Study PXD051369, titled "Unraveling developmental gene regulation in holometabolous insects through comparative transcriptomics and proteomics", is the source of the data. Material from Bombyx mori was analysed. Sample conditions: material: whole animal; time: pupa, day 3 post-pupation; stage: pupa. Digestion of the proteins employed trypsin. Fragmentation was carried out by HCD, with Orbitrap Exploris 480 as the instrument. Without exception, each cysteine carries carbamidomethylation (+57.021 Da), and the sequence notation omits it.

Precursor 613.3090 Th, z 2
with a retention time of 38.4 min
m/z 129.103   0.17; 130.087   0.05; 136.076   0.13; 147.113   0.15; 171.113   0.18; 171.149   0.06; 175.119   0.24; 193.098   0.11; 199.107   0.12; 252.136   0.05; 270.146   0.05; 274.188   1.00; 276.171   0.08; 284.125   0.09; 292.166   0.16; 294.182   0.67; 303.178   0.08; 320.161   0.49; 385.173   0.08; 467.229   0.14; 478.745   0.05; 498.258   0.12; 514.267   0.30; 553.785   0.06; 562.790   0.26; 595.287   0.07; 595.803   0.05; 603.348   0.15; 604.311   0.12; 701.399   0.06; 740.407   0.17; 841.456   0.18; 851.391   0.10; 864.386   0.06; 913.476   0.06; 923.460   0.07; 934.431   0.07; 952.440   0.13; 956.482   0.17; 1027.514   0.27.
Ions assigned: y1 +R at 175.119 | y2 +V at 274.188 | y5 +TLD at 603.348 | y6 +H at 740.407 | y7 +T at 841.456 | y8 +D at 956.482 | y8(2+) at 478.745 | y9 +A at 1027.514 | y9(2+) at 514.267 | y10(2+) +P at 562.790 | b2 +TP at 199.107 | b3 +A at 270.146 | b4 +D at 385.173 | b9 at 952.440 | y10-18(2+) at 553.785 | b3-18 at 252.136 | b9-18 at 934.431 | a2 at 171.113 | prec-18(2+) at 604.311 | PAD internal at 284.125 | HTLD internal at 467.229
Best match: TPADTHTLDVR
Conf.: strong
Modifications: none; Molecular formula: C51H84N16O19; Matched intensity: 59%; Bond coverage: 8 of 10